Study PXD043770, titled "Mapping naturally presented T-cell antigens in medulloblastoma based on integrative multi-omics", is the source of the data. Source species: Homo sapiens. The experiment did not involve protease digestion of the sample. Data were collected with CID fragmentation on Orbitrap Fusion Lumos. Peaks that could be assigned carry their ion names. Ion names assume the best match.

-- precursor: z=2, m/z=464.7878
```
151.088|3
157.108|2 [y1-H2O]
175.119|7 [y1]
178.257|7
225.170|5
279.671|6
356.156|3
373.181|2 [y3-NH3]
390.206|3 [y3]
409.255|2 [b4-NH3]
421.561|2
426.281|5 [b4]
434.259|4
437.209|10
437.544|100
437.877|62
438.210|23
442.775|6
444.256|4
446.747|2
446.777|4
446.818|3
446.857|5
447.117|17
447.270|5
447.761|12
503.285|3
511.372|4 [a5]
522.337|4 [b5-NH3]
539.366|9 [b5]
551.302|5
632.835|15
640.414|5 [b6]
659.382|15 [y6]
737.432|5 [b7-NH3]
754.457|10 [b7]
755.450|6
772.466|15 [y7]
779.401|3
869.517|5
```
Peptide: RIGVITNR (prob. 0.99)
PTMs: none
Molecular formula: C39H73N15O11
Monoisotopic mass: 927.5614 Da
Matched intensity: 21%
Protein: Small ribosomal subunit protein eS4, X isoform (RPS4X, P62701)
Neutral mass: 927.561 Da
Order not fixed by the main ion series: G3-V4